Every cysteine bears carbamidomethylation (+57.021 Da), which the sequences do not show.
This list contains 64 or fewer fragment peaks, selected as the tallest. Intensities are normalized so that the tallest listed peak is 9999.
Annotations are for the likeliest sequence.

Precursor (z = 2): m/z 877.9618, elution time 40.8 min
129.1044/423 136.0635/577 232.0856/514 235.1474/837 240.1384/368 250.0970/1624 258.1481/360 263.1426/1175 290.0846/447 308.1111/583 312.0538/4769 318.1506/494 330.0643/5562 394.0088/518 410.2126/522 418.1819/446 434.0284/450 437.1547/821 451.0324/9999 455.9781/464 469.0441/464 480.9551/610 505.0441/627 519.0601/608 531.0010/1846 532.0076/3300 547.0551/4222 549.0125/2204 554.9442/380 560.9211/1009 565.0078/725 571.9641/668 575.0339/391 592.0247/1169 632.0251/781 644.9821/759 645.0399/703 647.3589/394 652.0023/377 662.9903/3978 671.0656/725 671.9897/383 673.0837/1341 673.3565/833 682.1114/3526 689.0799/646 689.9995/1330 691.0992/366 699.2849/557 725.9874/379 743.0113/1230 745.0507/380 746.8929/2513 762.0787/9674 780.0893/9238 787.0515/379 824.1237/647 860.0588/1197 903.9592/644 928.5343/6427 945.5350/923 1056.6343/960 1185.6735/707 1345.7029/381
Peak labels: {"a(2)": 235.1474, "b(2)": 263.1426, "b(3)": 410.2126, "y(7)": 647.3589, "y(13)++": 673.3565, "b(5)": 699.2849, "y(14)++": 746.8929, "y(10)": 928.5343, "y(11)": 1056.6343, "y(12)": 1185.6735, "y(13)": 1345.7029}
Proposed sequence: YVFCEKPLATTAAGAR (highly likely)
PTMs: only the fixed ones
Monoisotopic mass: 1753.8821 Da
Explained intensity: 15%
Measured neutral mass: 1753.909 Da
Order taken from the database: Y1-V2, P7-A9, T10-R16

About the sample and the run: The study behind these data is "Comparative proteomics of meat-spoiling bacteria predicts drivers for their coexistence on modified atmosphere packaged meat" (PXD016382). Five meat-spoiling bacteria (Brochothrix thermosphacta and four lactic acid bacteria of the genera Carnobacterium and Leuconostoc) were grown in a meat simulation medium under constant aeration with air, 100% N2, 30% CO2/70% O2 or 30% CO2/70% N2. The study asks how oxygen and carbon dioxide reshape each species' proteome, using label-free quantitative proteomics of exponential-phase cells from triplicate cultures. Experimental condition: material: bacterial cells; medium: meat simulation medium; time: exponential growth phase. Proteins were cut into peptides with trypsin. Fragmentation: HCD; instrument: Q Exactive HF-X.